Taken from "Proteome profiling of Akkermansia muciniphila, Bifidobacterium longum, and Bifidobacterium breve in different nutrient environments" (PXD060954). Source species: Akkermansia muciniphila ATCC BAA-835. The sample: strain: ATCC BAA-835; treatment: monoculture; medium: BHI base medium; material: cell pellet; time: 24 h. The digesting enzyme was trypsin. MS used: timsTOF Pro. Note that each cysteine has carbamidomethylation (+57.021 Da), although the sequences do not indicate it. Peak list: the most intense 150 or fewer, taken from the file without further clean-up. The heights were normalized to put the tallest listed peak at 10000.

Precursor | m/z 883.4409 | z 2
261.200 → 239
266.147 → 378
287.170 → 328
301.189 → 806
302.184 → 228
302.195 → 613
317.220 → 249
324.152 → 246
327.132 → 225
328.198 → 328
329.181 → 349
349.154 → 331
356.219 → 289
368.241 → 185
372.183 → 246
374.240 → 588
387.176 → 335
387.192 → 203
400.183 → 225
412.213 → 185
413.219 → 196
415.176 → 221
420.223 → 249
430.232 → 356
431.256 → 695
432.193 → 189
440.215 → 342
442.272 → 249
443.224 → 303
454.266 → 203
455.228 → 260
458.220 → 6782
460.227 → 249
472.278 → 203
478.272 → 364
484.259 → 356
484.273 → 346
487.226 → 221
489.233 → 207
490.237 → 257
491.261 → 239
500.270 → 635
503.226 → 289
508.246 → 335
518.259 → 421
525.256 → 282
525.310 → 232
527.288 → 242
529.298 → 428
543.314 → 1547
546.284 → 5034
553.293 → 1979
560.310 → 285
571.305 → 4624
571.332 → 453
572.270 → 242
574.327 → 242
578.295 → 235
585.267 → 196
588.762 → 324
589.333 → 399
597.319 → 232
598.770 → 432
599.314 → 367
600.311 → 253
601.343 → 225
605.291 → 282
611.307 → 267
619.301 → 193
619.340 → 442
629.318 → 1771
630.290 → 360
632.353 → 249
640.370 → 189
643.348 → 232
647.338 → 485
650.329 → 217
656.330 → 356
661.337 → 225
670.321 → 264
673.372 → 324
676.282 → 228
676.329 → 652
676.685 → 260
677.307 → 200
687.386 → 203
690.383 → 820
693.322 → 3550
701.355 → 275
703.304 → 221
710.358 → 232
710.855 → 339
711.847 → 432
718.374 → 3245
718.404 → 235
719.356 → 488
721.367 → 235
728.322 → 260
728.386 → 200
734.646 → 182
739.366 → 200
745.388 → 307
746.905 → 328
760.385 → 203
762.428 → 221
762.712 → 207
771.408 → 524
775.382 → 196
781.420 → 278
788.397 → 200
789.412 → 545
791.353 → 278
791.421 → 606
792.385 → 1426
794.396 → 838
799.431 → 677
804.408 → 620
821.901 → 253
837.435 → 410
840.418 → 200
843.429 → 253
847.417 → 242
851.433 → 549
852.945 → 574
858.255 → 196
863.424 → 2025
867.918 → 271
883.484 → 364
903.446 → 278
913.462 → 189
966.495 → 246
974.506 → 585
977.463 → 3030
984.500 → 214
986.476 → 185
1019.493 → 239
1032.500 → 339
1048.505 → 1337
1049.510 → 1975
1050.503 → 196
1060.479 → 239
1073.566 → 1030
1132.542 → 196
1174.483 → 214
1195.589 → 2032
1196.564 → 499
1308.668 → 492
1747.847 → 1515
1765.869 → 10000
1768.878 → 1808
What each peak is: y3 = 317.220, b4 = 329.181, internal LEL = 356.219, y4 = 374.240, a5 = 430.232, y5 = 431.256, internal NAVM(ox) = 432.193, b5-18 = 440.215, b5 = 458.220, y10^2 = 489.233, a6 = 543.314, y6 = 546.284, b6-18 = 553.293, b6 = 571.305, y7-17 = 676.282, a7 = 690.383, y7 = 693.322, y14-18^2 = 710.358, y14-17^2 = 710.855, b7 = 718.374, y14^2 = 719.356, y8-64 = 728.386, b8-18 = 771.408, b8 = 789.412, y8 = 792.385, y9-64 = 799.431, y16^2 = 804.408, y9 = 863.424, b9 = 903.446, b10 = 974.506, y10 = 977.463, y11 = 1048.505, b11 = 1073.566, y12 = 1195.589, y13 = 1308.668, p = 1765.869
Call: ASGLELFANAVM(ox)N(deam)GGGLK (99%)
Modified residues: oxidation on M12 and deamidation on N13
Formula: C76H124N20O26S
Matched intensity: 59%
Bond coverage: 13 of 17
From protein: Peptidase M16 domain protein (Amuc_0576, B2UPD6)
Protein's organism: Akkermansia muciniphila
Residues the ladder does not order: A1-S2, G3-L4, G16-K18